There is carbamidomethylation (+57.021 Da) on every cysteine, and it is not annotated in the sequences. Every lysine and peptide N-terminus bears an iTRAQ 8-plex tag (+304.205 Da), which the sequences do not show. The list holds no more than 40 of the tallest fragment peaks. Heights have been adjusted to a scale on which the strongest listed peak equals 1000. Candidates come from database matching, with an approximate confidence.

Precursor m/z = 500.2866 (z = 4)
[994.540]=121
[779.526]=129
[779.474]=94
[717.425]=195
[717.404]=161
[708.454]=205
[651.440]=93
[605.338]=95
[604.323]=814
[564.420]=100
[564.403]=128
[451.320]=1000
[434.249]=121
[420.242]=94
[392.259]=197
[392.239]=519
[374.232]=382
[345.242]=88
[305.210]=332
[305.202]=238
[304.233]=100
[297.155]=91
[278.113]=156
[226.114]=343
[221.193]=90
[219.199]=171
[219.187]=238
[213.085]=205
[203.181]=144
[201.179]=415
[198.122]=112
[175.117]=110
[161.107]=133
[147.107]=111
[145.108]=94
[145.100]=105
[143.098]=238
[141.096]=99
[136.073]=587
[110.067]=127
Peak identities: 451.320 (y(1) +K), 564.403 (y(2) +L), 651.440 (y(3) +S), 708.454 (y(4) +G), 392.239 (b(1) +S), 604.323 (b(3) +PD), 717.404 (b(4) +I), 297.155 (PQA internal), 305.210 (tag ion)
First choice: SPDIYNPQAGSLK
Match probability: 99%
Matched intensity: 38%; Order not shown by the fragments: P2-D3, Y5-A9

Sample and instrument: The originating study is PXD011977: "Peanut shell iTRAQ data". In terms of species, the sample is from Arachis hypogaea. Conditions of this sample: run type: fraction series; material: shell; extract: high-pH reversed-phase peptide fraction; itraq channels: mixed treatment conditions. Proteolysis was carried out with trypsin. Instrument of acquisition: TripleTOF 5600.